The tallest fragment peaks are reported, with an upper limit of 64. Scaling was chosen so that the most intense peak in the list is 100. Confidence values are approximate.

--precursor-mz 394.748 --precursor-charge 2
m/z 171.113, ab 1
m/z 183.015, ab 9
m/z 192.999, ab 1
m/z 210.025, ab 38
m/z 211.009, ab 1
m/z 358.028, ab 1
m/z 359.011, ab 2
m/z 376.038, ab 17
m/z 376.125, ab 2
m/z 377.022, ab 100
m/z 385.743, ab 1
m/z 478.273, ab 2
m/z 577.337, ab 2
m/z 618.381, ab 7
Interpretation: GLGLSTLK - 60%
Observed mass: 787.481 Da
Peak annotations:
171.113  b2
385.743  precursor-H2O^2+
618.381  y6

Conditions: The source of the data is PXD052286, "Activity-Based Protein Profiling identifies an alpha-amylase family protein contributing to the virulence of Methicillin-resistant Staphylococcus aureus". The biological material was derived from Staphylococcus aureus. Sample details: strain: USA300 JE2; material: cells; medium: tryptic soy agar with 100 mM MgCl2; time: 24 h growth; extract: streptavidin enrichment of probe-labelled proteins. Digestion protease: trypsin. Instrument and fragmentation method: LTQ Orbitrap, CID.